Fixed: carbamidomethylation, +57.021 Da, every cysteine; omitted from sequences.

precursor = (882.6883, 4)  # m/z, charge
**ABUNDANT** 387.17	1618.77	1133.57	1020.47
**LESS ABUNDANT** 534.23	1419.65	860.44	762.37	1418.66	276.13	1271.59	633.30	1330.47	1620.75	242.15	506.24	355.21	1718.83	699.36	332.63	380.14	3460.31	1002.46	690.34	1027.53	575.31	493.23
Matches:
1. FQSSAIGALQESVESYLVSLFEDTNLCAIHAK (probable)
PTMs: only the fixed ones
Molecular formula: C156H243N39O52S
Monoisotopic mass: 3526.7290 Da
Mass error: -1.4 ppm
Backbone bonds with an ion: 8 of 31
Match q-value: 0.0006
Neutral mass: 3526.724 Da
Peak annotations:
242.15: int AIG
276.13: b2
355.21: y3
380.14: int ESY
493.23: int ESYL
699.36: y6
762.37: b8
1027.53: y9
1271.59: y11
1418.66: y12
1618.77: y14

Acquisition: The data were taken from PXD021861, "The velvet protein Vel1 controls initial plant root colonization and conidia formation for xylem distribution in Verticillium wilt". The sample analysed here came from Verticillium dahliae JR2. The sample: strain: JR2; material: mycelium; medium: potato dextrose medium; time: 72 h growth; extract: GFP-Trap affinity pull-down. For digestion, trypsin was used. For these measurements the instrument was Q Exactive HF. The peak lists were processed by MaxQuant, which moves fragments of known charge to their 1+ m/z.